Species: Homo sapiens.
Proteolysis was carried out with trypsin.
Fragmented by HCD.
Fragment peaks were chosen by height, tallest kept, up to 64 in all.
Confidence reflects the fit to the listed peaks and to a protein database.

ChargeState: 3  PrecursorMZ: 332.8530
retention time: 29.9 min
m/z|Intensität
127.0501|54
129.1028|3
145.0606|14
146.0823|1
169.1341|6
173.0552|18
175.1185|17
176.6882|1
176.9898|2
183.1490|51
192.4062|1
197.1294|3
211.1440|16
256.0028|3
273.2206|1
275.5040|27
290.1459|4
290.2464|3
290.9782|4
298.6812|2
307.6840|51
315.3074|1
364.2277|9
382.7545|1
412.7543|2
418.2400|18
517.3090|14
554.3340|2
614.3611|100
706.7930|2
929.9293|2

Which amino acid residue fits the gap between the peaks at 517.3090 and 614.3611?
Between the peaks lies a gap of 97.0521, matching proline (P), for which the residue mass is 97.0528.

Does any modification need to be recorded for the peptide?
No modifications to list.

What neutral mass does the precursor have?
The value is 995.537 Da, the product of (m/z − 1.00728) and 3.

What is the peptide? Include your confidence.
GDPLPVKDR
Reliability: 99%
Alternative assignments: -

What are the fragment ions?
- 145.0606: a2
- 169.1341: internal-PV-CO
- 173.0552: b2
- 175.1185: y1
- 183.1490: internal-PL-CO
- 197.1294: internal-PV
- 211.1440: internal-PL
- 275.5040: y7+++
- 290.1459: y2
- 298.6812: y5-H2O++
- 307.6840: y5++
- 364.2277: y6++
- 412.7543: y7++
- 418.2400: y3
- 517.3090: y4
- 614.3611: y5